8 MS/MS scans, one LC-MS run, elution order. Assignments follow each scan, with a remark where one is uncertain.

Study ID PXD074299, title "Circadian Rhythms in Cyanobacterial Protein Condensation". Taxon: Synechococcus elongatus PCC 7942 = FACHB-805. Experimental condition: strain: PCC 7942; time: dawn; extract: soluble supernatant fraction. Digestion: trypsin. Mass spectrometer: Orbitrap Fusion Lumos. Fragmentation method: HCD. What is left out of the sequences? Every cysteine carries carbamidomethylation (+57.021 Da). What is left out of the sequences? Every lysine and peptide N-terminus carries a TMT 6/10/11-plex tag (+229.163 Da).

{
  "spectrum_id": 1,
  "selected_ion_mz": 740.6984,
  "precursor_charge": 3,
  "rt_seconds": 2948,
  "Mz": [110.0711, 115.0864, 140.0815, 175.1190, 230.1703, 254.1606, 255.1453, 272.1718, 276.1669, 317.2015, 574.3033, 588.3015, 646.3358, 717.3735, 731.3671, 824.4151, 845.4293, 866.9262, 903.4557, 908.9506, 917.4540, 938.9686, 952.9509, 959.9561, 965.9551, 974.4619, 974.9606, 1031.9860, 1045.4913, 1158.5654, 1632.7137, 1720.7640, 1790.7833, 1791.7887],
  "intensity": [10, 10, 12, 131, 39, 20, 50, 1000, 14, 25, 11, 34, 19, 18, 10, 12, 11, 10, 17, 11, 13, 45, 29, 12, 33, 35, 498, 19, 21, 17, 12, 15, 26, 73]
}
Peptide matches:
1. SSGGQAQSSRPSTNTGTDPR (99%)
Elemental formula: C84[13C]4H147N30[15N]O36; Error: +0.2 ppm; Bond coverage: 9 of 19; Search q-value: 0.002; From protein: Uncharacterized protein (Synpcc7942_1996, Q31LP3)
Assigned peaks: y(1)+ = 175.1190, cleaved tag = 230.1703, y(2)-H2O+ = 254.1606, y(2)-NH3+ = 255.1453, y(2)+ = 272.1718, b(1)+ = 317.2015, b(10)++ = 588.3015, b(5)+ = 646.3358, b(6)+ = 717.3735, b(7)+ = 845.4293, b(16)++ = 866.9262, b(17)++ = 917.4540, b(18)-H2O++ = 965.9551, b(18)++ = 974.9606, y(10)+ = 1045.4913, b(10)-NH3+ = 1158.5654

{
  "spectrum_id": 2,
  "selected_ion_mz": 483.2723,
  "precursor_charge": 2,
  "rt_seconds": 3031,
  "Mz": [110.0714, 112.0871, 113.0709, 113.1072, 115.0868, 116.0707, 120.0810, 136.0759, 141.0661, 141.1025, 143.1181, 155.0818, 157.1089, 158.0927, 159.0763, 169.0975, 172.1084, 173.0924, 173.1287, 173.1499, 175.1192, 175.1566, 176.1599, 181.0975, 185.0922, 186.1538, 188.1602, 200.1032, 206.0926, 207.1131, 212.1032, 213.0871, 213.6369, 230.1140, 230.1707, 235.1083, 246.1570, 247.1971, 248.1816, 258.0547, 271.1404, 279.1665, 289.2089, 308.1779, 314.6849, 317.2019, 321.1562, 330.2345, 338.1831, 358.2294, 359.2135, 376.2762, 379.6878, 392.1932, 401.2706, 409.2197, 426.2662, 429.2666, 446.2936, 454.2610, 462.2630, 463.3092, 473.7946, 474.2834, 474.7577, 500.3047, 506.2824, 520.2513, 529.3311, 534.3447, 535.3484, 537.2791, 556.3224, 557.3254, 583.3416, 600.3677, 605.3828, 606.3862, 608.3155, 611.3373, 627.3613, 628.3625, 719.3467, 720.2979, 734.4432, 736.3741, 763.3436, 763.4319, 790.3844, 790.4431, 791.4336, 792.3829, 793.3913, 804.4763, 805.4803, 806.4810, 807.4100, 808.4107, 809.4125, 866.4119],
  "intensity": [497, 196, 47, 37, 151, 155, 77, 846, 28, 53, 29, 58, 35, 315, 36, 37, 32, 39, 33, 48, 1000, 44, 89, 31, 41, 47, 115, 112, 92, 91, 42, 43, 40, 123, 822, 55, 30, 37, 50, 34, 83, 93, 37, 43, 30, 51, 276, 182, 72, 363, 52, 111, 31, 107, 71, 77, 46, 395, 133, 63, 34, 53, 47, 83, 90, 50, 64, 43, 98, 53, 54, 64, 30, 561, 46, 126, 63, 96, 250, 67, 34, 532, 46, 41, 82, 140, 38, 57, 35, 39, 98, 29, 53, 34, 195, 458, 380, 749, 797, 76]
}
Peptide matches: none found

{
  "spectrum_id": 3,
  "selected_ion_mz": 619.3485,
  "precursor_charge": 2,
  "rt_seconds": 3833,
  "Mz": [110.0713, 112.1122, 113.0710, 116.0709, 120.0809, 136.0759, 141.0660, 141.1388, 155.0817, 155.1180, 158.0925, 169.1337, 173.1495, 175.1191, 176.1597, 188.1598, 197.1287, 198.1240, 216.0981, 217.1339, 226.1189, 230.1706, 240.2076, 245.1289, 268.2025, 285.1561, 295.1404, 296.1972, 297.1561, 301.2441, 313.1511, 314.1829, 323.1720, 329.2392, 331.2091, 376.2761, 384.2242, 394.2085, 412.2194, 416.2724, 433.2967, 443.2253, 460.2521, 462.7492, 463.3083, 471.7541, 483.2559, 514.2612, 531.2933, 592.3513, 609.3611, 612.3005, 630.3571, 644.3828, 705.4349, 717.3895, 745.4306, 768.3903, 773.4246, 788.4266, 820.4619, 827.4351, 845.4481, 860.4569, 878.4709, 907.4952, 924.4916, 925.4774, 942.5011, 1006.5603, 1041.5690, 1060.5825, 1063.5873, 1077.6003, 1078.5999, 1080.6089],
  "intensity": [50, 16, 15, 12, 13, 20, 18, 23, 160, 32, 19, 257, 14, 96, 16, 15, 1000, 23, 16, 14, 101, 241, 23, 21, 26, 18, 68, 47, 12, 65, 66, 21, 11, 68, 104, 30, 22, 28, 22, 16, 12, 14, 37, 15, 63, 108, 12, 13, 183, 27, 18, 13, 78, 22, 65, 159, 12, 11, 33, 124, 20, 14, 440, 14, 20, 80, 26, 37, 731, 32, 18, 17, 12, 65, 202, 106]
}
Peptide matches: not identified
Some peaks fit a peptide that may have been co-isolated: VSDLESK/2 at m/z 618.37, with y(1)+ = 376.2761, b(2)+ = 416.2724, y(2)+ = 463.3083, b(3)+ = 531.2933, y(3)+ = 592.3513, b(4)+ = 644.3828, y(4)+ = 705.4349, b(5)+ = 773.4246, y(5)+ = 820.4619, b(6)+ = 860.4569, y(6)+ = 907.4952

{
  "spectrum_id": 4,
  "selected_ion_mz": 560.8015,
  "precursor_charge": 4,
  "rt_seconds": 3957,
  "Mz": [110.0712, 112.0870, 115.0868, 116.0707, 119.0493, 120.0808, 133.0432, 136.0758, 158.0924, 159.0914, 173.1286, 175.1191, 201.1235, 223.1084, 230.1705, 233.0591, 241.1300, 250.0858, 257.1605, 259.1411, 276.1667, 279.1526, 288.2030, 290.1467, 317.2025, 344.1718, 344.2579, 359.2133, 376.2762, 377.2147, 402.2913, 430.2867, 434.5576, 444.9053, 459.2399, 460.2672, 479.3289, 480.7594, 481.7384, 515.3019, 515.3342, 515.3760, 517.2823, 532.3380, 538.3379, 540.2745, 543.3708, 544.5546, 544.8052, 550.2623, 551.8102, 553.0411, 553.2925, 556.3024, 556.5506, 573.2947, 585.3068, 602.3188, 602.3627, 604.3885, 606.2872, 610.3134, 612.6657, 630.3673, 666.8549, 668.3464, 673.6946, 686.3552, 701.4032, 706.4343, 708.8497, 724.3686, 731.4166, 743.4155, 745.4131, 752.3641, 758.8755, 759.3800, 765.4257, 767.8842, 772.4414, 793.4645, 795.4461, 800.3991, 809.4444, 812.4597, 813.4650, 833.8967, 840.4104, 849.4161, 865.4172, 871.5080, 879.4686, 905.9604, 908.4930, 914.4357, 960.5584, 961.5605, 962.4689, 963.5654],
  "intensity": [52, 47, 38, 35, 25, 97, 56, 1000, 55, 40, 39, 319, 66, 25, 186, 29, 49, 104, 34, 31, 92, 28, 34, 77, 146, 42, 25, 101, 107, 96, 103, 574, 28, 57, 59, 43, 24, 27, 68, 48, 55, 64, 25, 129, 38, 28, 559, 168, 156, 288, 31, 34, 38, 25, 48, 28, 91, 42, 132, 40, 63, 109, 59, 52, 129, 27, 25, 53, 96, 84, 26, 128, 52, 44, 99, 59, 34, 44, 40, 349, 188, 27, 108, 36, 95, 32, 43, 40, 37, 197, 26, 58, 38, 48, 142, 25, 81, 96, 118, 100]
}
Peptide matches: unassigned

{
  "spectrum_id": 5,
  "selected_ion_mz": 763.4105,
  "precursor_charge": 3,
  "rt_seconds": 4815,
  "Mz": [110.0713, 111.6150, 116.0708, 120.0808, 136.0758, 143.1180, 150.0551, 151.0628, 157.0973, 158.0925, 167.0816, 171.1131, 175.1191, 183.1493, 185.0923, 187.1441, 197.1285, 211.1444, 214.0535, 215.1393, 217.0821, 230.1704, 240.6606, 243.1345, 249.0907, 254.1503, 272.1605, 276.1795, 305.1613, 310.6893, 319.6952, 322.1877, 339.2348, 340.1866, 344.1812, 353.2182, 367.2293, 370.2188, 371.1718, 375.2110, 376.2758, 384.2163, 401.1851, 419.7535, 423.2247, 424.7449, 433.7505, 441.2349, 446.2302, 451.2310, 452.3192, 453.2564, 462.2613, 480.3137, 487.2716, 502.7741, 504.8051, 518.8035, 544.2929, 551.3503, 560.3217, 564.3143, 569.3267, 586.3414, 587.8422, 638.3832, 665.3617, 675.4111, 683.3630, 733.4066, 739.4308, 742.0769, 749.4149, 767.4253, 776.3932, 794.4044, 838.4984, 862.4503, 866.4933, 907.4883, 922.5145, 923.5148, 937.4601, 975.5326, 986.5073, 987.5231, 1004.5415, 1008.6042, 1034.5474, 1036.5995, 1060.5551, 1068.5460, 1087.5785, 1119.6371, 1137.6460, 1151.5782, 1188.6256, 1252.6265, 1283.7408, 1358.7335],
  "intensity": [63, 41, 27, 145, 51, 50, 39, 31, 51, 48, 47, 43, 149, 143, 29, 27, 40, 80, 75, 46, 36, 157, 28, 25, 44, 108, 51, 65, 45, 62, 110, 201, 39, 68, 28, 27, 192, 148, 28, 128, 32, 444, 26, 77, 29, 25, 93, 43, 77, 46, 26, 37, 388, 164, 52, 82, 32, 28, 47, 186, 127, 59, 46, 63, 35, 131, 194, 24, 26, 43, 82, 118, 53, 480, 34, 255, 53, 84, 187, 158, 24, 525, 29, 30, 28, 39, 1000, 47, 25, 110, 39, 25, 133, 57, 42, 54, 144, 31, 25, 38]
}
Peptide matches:
1. HLASEVGLTM[Oxidation]PLETLEFR (99%)
Elemental formula: C99[13C]4H167N24[15N]O31S; Error: +0.5 ppm; Bond coverage: 17 of 17; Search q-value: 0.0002
Assigned peaks: Imm-H = 110.0713, Imm-F = 120.0808, internal GL-CO = 143.1180, internal VG = 157.0973, y(1)-NH3+ = 158.0925, internal GL = 171.1131, y(1)+ = 175.1191, internal PL-CO = 183.1493, internal LT-CO = 187.1441, internal LT-H2O = 197.1285, internal PL = 211.1444, internal LT = 215.1393, internal SE = 217.0821, cleaved tag = 230.1704, b(2)++ = 240.6606, internal LE = 243.1345, internal TM[Oxidation] = 249.0907, internal LAS-H2O = 254.1503, internal LAS = 272.1605, b(3)++ = 276.1795, y(2)-NH3+ = 305.1613, b(4)-H2O++ = 310.6893, b(4)++ = 319.6952, y(2)+ = 322.1877, a(1)+ = 339.2348, internal PLE = 340.1866, internal LET = 344.1812, b(1)+ = 367.2293, b(5)-H2O++ = 375.2110, b(5)++ = 384.2163, b(6)-H2O++ = 424.7449, b(6)++ = 433.7505, internal PLET = 441.2349, y(3)+ = 451.2310, a(2)+ = 452.3192, b(7)-H2O++ = 453.2564, b(7)++ = 462.2613, b(2)+ = 480.3137, y(8)++ = 502.7741, b(8)++ = 518.8035, b(3)+ = 551.3503, b(9)-H2O++ = 560.3217, y(4)+ = 564.3143, b(9)++ = 569.3267, b(4)+ = 638.3832, y(5)+ = 665.3617, y(11)++ = 683.3630, a(5)+ = 739.4308, parent-CH4SO+++ = 742.0769, b(5)-H2O+ = 749.4149, b(5)+ = 767.4253, y(6)-H2O+ = 776.3932, y(6)+ = 794.4044, a(6)+ = 838.4984, b(6)+ = 866.4933, y(7)+ = 907.4883, b(7)+ = 923.5148, y(8)-NH3+ = 987.5231, y(8)+ = 1004.5415, a(8)+ = 1008.6042, b(8)+ = 1036.5995, y(9)-CH4SO+ = 1087.5785, b(9)-H2O+ = 1119.6371, b(9)+ = 1137.6460, y(9)+ = 1151.5782, y(10)-CH4SO+ = 1188.6256, y(10)+ = 1252.6265, y(12)-CH4SO+ = 1358.7335

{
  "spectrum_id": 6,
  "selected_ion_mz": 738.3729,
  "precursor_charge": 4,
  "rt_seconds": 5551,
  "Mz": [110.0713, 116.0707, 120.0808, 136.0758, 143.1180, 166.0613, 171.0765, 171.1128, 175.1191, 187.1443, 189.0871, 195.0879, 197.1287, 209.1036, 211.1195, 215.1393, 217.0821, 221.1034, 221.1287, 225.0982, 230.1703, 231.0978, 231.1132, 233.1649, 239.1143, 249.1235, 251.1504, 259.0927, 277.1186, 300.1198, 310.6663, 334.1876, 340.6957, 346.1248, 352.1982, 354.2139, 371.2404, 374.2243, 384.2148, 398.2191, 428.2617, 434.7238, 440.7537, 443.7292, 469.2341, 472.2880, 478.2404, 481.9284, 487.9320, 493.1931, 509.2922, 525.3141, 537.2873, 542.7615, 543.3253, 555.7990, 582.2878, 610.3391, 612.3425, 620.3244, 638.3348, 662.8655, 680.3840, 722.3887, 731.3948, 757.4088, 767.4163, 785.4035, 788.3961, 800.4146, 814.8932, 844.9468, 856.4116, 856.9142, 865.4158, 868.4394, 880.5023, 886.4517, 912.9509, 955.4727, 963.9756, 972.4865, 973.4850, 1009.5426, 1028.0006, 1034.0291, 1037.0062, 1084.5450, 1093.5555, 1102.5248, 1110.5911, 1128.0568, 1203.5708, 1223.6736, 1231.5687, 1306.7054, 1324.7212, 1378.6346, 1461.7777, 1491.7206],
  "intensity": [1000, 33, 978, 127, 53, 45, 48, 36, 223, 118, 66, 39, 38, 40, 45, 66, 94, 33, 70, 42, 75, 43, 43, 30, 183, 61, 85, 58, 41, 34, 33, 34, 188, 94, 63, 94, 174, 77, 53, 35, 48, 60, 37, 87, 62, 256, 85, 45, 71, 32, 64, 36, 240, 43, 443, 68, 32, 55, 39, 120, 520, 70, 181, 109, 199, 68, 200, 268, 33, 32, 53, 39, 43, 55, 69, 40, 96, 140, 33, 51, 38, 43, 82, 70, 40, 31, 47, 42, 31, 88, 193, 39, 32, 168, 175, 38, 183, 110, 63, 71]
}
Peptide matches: unidentified
Some peaks fit a peptide that may have been co-isolated: SGYTFTSEEFIHTITELSHATPVR/4 at m/z 738.88, with y(1)+ = 175.1191, y(3)+ = 371.2404, b(2)+ = 374.2243, y(4)+ = 472.2880, b(3)+ = 537.2873, y(5)+ = 543.3253, b(4)+ = 638.3348, y(6)+ = 680.3840, y(7)+ = 767.4163, b(5)+ = 785.4035, y(8)+ = 880.5023, b(6)+ = 886.4517, b(7)+ = 973.4850, y(9)+ = 1009.5426, b(8)+ = 1102.5248, y(10)+ = 1110.5911, y(11)+ = 1223.6736, b(9)+ = 1231.5687, y(12)+ = 1324.7212, b(10)+ = 1378.6346, y(13)+ = 1461.7777, b(11)+ = 1491.7206

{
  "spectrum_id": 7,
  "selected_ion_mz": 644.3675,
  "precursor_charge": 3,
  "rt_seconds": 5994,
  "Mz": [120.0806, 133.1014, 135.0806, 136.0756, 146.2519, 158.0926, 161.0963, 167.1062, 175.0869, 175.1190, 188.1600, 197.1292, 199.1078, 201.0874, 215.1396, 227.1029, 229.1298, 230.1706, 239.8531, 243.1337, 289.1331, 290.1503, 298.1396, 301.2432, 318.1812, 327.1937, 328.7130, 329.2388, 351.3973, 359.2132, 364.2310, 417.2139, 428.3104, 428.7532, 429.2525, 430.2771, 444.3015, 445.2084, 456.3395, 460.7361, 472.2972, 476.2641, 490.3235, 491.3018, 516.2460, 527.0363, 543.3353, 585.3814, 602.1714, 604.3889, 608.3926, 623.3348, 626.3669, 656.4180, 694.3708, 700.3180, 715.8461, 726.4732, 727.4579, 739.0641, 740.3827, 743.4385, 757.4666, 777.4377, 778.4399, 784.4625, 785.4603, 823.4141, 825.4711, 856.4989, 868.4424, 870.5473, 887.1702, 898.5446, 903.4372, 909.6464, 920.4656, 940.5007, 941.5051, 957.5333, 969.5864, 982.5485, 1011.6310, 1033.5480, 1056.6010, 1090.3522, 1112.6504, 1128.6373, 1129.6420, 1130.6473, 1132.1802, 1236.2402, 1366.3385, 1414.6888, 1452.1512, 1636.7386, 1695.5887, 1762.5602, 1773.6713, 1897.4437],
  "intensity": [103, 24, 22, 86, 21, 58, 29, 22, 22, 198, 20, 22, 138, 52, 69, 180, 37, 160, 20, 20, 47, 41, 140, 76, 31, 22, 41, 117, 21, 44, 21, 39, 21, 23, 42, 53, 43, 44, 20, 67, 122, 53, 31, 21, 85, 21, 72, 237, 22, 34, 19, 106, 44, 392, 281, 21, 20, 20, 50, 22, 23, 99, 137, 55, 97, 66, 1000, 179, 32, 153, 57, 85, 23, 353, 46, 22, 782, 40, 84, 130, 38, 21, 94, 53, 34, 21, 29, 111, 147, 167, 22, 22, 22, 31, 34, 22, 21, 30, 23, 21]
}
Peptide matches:
1. ELLAELLPEAFAVMR (99%)
Elemental formula: C86[13C]4H148N19[15N]O24S; Error: +0.3 ppm; Bond coverage: 12 of 14; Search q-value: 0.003; From protein: Protein translocase subunit SecA (secA, Q55357)
Assigned peaks: Imm-F = 120.0806, y(1)-NH3+ = 158.0926, y(1)+ = 175.1190, internal PE-CO = 199.1078, internal AE = 201.0874, internal EL-CO = 215.1396, internal PE = 227.1029, cleaved tag = 230.1706, internal EL = 243.1337, y(2)-NH3+ = 289.1331, internal AFA = 290.1503, internal PEA = 298.1396, internal FAV = 318.1812, b(1)+ = 359.2132, a(2)+ = 444.3015, internal PEAF = 445.2084, y(8)++ = 460.7361, b(2)+ = 472.2972, y(4)+ = 476.2641, internal PEAFA = 516.2460, b(3)+ = 585.3814, y(5)+ = 623.3348, b(4)+ = 656.4180, y(6)+ = 694.3708, a(5)+ = 757.4666, b(5)+ = 785.4603, y(7)+ = 823.4141, a(6)+ = 870.5473, b(6)+ = 898.5446, y(8)-NH3+ = 903.4372, y(8)+ = 920.4656, b(7)+ = 1011.6310, y(9)+ = 1033.5480

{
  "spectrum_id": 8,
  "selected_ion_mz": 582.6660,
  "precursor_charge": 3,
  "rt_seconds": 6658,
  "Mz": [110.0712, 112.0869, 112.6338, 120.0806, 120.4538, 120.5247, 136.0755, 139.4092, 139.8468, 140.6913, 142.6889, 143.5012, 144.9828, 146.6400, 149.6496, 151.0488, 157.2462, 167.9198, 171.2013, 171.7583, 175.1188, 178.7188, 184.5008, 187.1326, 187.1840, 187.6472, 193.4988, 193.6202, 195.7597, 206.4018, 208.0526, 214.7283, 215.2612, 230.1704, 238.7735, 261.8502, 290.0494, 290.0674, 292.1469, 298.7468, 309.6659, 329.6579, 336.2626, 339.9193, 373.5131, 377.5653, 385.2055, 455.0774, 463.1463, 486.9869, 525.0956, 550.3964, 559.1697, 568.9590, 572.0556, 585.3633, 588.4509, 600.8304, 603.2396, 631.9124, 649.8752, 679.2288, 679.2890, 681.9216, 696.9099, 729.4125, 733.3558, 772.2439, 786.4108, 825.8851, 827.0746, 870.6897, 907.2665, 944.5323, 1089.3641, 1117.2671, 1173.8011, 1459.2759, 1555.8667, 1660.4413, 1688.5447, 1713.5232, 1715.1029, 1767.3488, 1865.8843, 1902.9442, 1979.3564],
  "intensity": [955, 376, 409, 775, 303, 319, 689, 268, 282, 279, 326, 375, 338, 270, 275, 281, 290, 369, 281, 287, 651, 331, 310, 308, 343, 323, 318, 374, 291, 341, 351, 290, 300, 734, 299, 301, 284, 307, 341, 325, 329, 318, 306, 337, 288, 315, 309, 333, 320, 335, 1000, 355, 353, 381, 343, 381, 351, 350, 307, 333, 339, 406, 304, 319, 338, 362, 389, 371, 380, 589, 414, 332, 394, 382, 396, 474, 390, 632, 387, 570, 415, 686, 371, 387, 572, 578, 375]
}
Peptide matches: unassigned